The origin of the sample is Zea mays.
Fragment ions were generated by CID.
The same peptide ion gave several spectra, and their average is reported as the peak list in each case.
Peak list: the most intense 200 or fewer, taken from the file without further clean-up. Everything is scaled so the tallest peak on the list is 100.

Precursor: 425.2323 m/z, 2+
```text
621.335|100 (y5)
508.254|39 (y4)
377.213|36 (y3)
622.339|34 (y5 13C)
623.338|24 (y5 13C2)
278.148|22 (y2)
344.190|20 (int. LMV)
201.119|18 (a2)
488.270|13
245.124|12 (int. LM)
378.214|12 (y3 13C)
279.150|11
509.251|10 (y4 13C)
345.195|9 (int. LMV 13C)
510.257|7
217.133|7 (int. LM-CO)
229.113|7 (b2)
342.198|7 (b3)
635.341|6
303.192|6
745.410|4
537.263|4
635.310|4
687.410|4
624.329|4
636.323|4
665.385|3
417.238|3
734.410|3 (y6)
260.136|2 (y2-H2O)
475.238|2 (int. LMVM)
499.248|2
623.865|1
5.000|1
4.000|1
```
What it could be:
1. DILMVMK (almost certain)
Modified residues: none
Chemical formula: C37H68N8O10S2
Monoisotopic mass: 848.4500 Da
Bonds covered: 5 of 6
Order taken from the database: M6-K7